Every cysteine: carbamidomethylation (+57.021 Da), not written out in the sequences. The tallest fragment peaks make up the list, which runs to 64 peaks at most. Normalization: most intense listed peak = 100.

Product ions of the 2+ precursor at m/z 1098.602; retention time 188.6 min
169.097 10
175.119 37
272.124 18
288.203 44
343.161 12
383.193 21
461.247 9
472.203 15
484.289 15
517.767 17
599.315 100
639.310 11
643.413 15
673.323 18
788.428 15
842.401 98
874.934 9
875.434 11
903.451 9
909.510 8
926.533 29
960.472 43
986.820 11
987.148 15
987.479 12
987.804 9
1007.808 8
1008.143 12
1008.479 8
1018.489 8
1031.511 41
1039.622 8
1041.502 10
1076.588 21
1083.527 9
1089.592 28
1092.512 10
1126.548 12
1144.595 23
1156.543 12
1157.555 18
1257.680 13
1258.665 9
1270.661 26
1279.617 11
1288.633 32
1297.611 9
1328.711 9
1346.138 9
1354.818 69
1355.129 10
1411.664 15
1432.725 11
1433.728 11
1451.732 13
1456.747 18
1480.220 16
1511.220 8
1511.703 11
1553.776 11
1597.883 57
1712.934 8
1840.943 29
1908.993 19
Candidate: VRVEDAGDTTLLPGELIELR
Probability correct: 90%
Close rivals: none close
PTMs: none; Formula: C95H162N26O33; Calculated monoisotopic mass: 2195.1798 Da; Explained intensity: 39%; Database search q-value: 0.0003; Observed mass: 2195.189 Da; Order not shown by the fragments: V1-E4, A6-D8, T9-L11, P13-E15, L16-E18
Assigned peaks: 599.315 -> b5 | 842.401 -> b8 | 1597.883 -> y15 | 288.203 -> y2 | 175.119 -> y1 | 926.533 -> y8 | 1089.592 -> prec-H2O^2 | 1270.661 -> b12 | 1908.993 -> b18 | 643.413 -> y5 | 484.289 -> b4 | 1553.776 -> b15 | 1039.622 -> y9 | 909.510 -> y8-NH3

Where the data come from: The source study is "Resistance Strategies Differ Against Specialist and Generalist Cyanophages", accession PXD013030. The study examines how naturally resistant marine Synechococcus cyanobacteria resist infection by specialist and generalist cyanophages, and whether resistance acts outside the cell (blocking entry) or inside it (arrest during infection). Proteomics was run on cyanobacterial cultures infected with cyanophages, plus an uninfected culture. Sample conditions: organism: Synechococcus; treatment: cyanophage infection. Digestion: trypsin. Instrument: Q Exactive; fragmentation: HCD.